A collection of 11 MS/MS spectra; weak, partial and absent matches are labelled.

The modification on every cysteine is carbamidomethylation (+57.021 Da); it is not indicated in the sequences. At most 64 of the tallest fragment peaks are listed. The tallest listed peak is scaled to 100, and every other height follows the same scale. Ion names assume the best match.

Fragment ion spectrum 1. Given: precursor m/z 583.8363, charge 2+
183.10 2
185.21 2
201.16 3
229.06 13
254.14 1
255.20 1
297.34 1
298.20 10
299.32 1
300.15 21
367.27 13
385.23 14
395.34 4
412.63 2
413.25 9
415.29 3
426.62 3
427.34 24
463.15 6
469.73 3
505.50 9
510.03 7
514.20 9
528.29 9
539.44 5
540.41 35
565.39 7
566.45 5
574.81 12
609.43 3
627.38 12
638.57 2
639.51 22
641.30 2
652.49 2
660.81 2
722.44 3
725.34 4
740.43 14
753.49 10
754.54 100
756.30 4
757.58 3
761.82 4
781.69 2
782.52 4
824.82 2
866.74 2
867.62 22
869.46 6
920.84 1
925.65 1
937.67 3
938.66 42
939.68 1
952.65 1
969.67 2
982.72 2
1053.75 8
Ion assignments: y1 +R[Label:13C(6)15N(4)] = 185.21, y2 +L = 298.20, y3 +E = 427.34, y4 +L = 540.41, y5 +V = 639.51, y6 +D = 754.54, y7 +I = 867.62, y8 +A = 938.66, y8++ = 469.73, y9 +D = 1053.75, b2 +ID = 229.06, b3 +A = 300.15, b4 +I = 413.25, b5 +D = 528.29, b6 +V = 627.38, b7 +L = 740.43, b8 +E = 869.46, b9 +L = 982.72, b4-H2O = 395.34, b6-H2O = 609.43, b7-H2O = 722.44, a2 = 201.16, a4 = 385.23, precursor-H2O++ = 574.81, y8 isotope = 939.68
Assignment: IDAIDVLELR[Label:13C(6)15N(4)], near certain
Modified residues: a heavy SILAC label on R10; Order not fixed by the main ion series: none

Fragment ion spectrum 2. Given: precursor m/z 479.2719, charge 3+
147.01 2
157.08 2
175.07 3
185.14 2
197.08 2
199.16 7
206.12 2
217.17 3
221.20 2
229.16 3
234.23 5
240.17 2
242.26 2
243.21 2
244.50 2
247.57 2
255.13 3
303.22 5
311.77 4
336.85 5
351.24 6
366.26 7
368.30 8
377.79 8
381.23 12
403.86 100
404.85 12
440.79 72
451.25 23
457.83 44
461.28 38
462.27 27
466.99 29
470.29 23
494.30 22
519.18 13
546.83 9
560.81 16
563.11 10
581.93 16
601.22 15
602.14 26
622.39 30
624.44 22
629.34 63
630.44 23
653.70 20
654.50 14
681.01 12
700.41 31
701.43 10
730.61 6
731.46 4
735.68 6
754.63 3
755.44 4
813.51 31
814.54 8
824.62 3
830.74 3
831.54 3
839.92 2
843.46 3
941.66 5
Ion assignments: y2 +SK = 234.23, y3 +F = 381.23, y4 +L = 494.30, y5 +K = 622.39, y5++ = 311.77, y6++ +L = 368.30, y7++ +A = 403.86, y8++ +D = 461.28, y11+++ +REI = 440.79, b5 = 629.34, b6 +A = 700.41, b7 +L = 813.51, b8 +K = 941.66, y2-NH3 = 217.17, b2-NH3 = 255.13, b5 isotope = 630.44, b6 isotope = 701.43, b7 isotope = 814.54
Assignment: DREIDALKLFSK selected as M+1, near certain
Modified residues: none; Order not fixed by the main ion series: R2-I4, S11-K12

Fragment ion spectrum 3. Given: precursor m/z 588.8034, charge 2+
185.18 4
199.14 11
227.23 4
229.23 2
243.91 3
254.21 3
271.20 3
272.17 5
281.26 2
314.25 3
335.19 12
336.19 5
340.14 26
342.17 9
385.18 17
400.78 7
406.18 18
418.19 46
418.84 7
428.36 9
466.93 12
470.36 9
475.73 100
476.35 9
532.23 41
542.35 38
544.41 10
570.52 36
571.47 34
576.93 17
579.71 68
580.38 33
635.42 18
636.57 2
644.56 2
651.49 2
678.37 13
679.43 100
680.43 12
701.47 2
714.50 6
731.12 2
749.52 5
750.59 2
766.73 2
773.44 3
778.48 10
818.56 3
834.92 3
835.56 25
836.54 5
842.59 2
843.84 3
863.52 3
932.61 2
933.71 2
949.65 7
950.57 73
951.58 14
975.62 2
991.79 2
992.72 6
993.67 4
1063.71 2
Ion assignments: y1 +R[Label:13C(6)15N(4)] = 185.18, y3 +NE = 428.36, y4 +N = 542.35, y5 +H = 679.43, y5++ = 340.14, y6 +V = 778.48, y7 +G = 835.56, y7++ = 418.19, y8 +D = 950.57, y8++ = 475.73, y9 +I = 1063.71, y9++ = 532.23, b2 +II = 227.23, b3 +D = 342.17, b6 +GVH = 635.42, b7 +N = 749.52, b8 +N = 863.52, b9 +E = 992.72, y7-NH3 = 818.56, y8-H2O = 932.61, y8-H2O++ = 466.93, b9-NH3 = 975.62, a2 = 199.14, a5 = 470.36, precursor-H2O++ = 579.71, b6 isotope = 636.57, y5 isotope = 680.43, b7 isotope = 750.59, y7 isotope = 836.54, y8 isotope = 951.58, b9 isotope = 993.67
Assignment: IIDGVHNNER[Label:13C(6)15N(4)], near certain
Modified residues: a heavy SILAC label on R10; Order not fixed by the main ion series: none

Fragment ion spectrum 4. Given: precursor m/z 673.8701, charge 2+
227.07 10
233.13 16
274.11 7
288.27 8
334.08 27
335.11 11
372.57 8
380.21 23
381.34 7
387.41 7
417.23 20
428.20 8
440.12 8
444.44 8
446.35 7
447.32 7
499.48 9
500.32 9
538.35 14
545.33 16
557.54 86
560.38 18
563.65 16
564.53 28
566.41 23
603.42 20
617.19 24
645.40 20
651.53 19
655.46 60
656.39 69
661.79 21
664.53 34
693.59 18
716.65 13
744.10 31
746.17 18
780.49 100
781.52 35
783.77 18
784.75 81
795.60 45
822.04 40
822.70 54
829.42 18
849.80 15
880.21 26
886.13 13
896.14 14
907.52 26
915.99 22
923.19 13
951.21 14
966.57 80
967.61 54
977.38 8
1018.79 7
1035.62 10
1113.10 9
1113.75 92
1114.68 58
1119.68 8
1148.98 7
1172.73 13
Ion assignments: y7 = 744.10, y8 +Y = 907.52, y9 +Q = 1035.62, b4 = 440.12, b5 +Y = 603.42, b7 +II = 829.42, precursor-H2O++ = 664.53
Assignment: PTIQYIIEQGGK, toss-up

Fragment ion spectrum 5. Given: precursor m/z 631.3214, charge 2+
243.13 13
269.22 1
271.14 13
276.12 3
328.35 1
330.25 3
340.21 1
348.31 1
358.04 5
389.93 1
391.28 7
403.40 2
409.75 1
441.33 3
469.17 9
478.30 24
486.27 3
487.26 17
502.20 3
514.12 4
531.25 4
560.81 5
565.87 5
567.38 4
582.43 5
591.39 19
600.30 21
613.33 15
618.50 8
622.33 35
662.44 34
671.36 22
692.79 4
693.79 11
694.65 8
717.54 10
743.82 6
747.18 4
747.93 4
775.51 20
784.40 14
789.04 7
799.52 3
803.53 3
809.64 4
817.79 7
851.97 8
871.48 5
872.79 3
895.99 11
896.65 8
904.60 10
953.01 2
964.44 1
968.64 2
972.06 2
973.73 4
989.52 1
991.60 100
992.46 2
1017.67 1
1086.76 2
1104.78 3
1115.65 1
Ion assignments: y2 +EK = 276.12, y3 +D = 391.28, y4 +S = 478.30, y5 +I = 591.39, y6 +A = 662.44, y7 +I = 775.51, y8 +E = 904.60, y9 +S = 991.60, y10 +L = 1104.78, b2 +[Delta:H(2)C(2)]-ML = 271.14, b4 +SE = 487.26, b5 +I = 600.30, b6 +A = 671.36, b7 +I = 784.40, b8 +S = 871.48, b10 +DE = 1115.65, b3-H2O = 340.21, b4-H2O = 469.17, b5-H2O = 582.43, a2 = 243.13, a3 = 330.25, precursor-H2O++ = 622.33, y9 isotope = 992.46
Assignment: [Delta:H(2)C(2)]-MLSEIAISDEK, very likely
Modified residues: an acetaldehyde adduct on the N-terminus; Order not fixed by the main ion series: none

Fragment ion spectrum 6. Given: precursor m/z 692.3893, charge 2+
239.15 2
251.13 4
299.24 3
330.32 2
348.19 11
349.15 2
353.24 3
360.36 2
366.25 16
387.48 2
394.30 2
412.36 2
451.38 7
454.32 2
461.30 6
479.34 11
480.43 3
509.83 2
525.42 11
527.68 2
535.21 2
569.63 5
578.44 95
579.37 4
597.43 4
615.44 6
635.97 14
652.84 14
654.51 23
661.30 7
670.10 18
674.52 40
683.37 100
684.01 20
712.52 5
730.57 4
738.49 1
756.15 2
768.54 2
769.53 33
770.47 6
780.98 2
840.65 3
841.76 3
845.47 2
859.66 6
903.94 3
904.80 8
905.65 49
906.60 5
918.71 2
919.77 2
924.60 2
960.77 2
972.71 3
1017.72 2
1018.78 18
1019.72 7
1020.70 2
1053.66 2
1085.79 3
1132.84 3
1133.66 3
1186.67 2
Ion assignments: y2 +NR[Label:13C(6)15N(4)] = 299.24, y3 +L = 412.36, y4 +L = 525.42, y5 +E = 654.51, y6 +D = 769.53, y7 +K[Label:13C(6)15N(2)] = 905.65, y8 +L = 1018.78, y9++ +H = 578.44, y10++ +D = 635.97, b3 +LDH = 366.25, b4 +L = 479.34, b5 +K[Label:13C(6)15N(2)] = 615.44, b6 +D = 730.57, b7 +E = 859.66, b8 +L = 972.71, b9 +L = 1085.79, y3-H2O = 394.30, b3-H2O = 348.19, b4-H2O = 461.30, b5-H2O = 597.43, b6-H2O = 712.52, a4 = 451.38, precursor-H2O++ = 683.37, b4 isotope = 480.43, y6 isotope = 770.47, y7 isotope = 906.60, y8 isotope = 1019.72
Assignment: LDHLK[Label:13C(6)15N(2)]DELLNR[Label:13C(6)15N(4)], near certain
Modified residues: a heavy SILAC label on K5 and a heavy SILAC label on R11; Order not fixed by the main ion series: N10-R11

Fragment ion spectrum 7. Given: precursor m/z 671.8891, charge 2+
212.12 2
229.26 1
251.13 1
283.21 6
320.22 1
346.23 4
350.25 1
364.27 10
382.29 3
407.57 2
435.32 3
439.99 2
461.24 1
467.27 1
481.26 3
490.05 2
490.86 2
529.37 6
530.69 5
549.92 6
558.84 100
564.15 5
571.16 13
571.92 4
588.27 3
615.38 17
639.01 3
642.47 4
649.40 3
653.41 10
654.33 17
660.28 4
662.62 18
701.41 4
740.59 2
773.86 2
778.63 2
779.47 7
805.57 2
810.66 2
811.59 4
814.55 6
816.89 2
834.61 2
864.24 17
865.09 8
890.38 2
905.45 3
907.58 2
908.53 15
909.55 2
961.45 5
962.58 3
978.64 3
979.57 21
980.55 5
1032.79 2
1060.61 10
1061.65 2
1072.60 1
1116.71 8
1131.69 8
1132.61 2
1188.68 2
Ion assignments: y3 +AGK[Label:13C(6)15N(2)] = 283.21, y4 +V = 382.29, y5 +F = 529.37, y6 +I = 642.47, y7 +H = 779.47, y8 +E = 908.53, y9 +A = 979.57, y10 +H = 1116.71, y10++ = 558.84, y11++ +L = 615.38, b3 +ILH = 364.27, b4 +A = 435.32, b6 +EH = 701.41, b7 +I = 814.55, b9 +FV = 1060.61, b10 +A = 1131.69, b11 +G = 1188.68, b3-H2O = 346.23, precursor-H2O++ = 662.62, y8 isotope = 909.55, y9 isotope = 980.55, b9 isotope = 1061.65, b10 isotope = 1132.61
Assignment: ILHAEHIFVAGK[Label:13C(6)15N(2)], near certain
Modified residues: a heavy SILAC label on K12; Order not fixed by the main ion series: none

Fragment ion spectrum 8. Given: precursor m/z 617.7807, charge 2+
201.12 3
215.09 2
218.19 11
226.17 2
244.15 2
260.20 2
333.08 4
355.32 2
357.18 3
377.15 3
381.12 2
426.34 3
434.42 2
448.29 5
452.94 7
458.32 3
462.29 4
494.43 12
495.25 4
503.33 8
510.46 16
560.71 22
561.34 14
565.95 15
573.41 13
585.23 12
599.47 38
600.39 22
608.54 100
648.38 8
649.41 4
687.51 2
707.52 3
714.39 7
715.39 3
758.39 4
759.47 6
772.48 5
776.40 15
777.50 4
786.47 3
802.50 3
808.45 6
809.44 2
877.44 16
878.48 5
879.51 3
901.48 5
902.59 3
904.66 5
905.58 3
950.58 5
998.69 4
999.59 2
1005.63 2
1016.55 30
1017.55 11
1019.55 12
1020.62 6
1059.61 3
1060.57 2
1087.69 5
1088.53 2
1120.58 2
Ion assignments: y3 +SDR = 377.15, y4 +A = 448.29, y5 +H = 585.23, y6 +E = 714.39, y7 +Y = 877.44, y8 +Q = 1005.63, b3 +DLQ = 357.18, b6 +YEH = 786.47, b9 +ASD = 1059.61, y8-H2O++ = 494.43, a2 = 201.12, a6 = 758.39, precursor-H2O++ = 608.54, y6 isotope = 715.39, y7 isotope = 878.48, b9 isotope = 1060.57
Assignment: DLQYEHASDR selected as M+1, near certain
Modified residues: none; Order not fixed by the main ion series: D1-L2, S8-D9

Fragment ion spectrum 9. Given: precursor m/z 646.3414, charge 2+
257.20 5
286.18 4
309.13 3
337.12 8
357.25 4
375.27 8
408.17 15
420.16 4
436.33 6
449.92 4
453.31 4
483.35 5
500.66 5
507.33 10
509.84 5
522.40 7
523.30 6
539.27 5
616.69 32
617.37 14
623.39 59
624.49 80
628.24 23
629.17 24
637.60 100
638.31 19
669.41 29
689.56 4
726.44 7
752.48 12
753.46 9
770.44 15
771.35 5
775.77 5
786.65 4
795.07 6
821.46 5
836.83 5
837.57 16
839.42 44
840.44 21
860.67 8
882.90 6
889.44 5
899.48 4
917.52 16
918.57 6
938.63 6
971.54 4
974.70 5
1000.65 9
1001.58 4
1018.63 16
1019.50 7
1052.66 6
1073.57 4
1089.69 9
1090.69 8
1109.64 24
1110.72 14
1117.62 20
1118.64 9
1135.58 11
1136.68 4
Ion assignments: y3 +TVR = 375.27, y5 +TF = 623.39, y6 +E = 752.48, y7 +S = 839.42, y8 +V = 938.63, y10 +GG = 1052.66, y11 +G = 1109.64, b5 = 453.31, b7 +SE = 669.41, b8 +T = 770.44, b9 +F = 917.52, b10 +T = 1018.63, b11 +V = 1117.62, y2-NH3 = 257.20, y3-H2O = 357.25, y7-H2O = 821.46, b5-NH3 = 436.33, b9-H2O = 899.48, b10-H2O = 1000.65, precursor-H2O++ = 637.60, b8 isotope = 771.35, y7 isotope = 840.44, b9 isotope = 918.57, b10 isotope = 1019.50, y11 isotope = 1110.72, b11 isotope = 1118.64
Assignment: [Delta:H(2)C(2)]-RGGGVSETFTVR, very likely
Modified residues: an acetaldehyde adduct on the N-terminus; Order not fixed by the main ion series: none

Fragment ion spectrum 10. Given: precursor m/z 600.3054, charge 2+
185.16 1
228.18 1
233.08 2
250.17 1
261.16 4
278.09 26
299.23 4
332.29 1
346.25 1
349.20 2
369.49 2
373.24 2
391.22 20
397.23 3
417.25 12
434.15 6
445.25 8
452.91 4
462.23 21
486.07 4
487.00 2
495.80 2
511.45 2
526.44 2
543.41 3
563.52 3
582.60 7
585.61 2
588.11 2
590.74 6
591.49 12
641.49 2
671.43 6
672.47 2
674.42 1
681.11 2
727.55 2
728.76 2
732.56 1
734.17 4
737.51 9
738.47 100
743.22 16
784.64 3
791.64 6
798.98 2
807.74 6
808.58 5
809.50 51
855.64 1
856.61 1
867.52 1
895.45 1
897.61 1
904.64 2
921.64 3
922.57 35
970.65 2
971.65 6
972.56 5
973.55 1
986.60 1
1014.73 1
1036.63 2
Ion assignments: y3 +LEK[Label:13C(6)15N(2)] = 397.23, y6 +PDE = 738.47, y7 +A = 809.50, y8 +L = 922.57, y9 +N = 1036.63, b2 +YN = 278.09, b3 +L = 391.22, b4 +A = 462.23, b2-NH3 = 261.16, b4-NH3 = 445.25, precursor-H2O++ = 591.49
Assignment: YNLAPDELEK[Label:13C(6)15N(2)], near certain
Modified residues: a heavy SILAC label on K10; Order not fixed by the main ion series: P5-E7, L8-K10

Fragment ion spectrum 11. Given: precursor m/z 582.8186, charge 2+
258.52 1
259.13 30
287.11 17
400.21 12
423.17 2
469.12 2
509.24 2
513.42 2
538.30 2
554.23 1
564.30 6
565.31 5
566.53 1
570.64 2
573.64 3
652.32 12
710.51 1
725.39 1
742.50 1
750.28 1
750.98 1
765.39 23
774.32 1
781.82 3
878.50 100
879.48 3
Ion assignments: y4 = 538.30, y5 +N = 652.32, y6 +I = 765.39, y7 +L = 878.50, b2 +[Delta:H(2)C(2)]-FI = 287.11, b3 +L = 400.21, b4 +I = 513.42, a2 = 259.13, y7 isotope = 879.48
Assignment: [Delta:H(2)C(2)]-FILINDFEK, toss-up

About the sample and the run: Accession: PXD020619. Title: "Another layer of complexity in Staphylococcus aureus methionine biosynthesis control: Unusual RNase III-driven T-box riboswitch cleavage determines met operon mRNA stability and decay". Taxonomy: Staphylococcus aureus subsp. aureus str. Newman. Protease used: trypsin. Low-resolution MS/MS; allow 0.5 m/z on fragment masses.